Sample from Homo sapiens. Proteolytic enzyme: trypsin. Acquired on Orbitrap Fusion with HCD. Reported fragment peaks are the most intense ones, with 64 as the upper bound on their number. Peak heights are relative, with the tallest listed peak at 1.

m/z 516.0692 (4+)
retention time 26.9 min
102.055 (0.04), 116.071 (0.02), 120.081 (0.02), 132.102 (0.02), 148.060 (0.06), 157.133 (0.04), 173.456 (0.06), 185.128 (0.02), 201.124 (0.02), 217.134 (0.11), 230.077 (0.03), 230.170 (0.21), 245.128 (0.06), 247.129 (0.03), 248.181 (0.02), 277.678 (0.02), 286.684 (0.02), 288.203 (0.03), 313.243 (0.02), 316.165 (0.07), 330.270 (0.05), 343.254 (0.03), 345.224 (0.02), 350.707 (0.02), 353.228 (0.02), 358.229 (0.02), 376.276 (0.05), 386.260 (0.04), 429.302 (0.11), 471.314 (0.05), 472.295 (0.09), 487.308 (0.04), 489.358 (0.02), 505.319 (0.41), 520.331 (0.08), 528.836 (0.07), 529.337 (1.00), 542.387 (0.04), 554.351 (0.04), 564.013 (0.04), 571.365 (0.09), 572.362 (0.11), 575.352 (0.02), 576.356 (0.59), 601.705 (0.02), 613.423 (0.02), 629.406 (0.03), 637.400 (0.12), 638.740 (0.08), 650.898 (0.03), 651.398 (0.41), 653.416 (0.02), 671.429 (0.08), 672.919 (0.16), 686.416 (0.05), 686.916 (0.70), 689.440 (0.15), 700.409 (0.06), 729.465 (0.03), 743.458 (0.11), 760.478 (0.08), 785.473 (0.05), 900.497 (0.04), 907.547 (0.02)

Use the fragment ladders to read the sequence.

The neutral mass of the precursor (m/z 516.0692, 4+) is 2060.248 Da.

The y ions, taken from the C-terminus, build up from water plus a proton (19.018):
y1 148.060: +129.042 = E
y2 505.319: +357.259 = K(+229.16)
y3 576.356: +71.037 = A
y4 689.440: +113.084 = L/I
y5 760.478: +71.038 = A
y6 907.547: +147.069 = F
Remainder from the last y ion to MH+: 1153.71 = a gap that this step does not resolve

The b series goes from the N-terminus, and its starting value is a proton (1.007):
b1 343.254: +342.247 = L/I with the terminal +229.16
b2 472.295: +129.041 = E
b3 571.365: +99.070 = V
b4 700.409: +129.044 = E

b 700.409 plus y 907.547 differs from the neutral mass plus two protons by 454.31 = a mass that would fit K(+229.16) + P

Putting the steps together: [TMT6plex]-LEVE[454.31 Da]FALAK[TMT6plex]E. This is not a full sequence. I and L are not distinguished.

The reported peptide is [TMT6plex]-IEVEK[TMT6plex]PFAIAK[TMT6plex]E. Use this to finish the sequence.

454.31 Da is K[TMT6plex]P, whose residues add up to 454.311.
Total: 2060.249 Da calculated, 2060.248 Da from the precursor.

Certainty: 0.99
Labelled peaks: 102.055 (immonium E), 120.081 (immonium F), 148.060 (y1), 157.133 (int. AI-28), 185.128 (int. AI), 217.134 (int. PF-28), 230.170 (whole tag), 245.128 (int. PF), 316.165 (int. PFA), 343.254 (b1), 345.224 (y4^2+), 429.302 (int. AK[TMT6plex]), 472.295 (b2), 487.308 (y2-18), 505.319 (y2), 520.331 (b5-18^2+), 529.337 (b5^2+), 542.387 (int. IAK[TMT6plex]), 571.365 (b3), 576.356 (y3), 613.423 (int. AIAK[TMT6plex]), 638.740 (b11^3+), 651.398 (b7^2+), 671.429 (y4-18), 672.919 (y8-17^2+), 686.916 (b8^2+), 689.440 (y4), 700.409 (b4), 743.458 (b9^2+), 760.478 (y5), 907.547 (y6)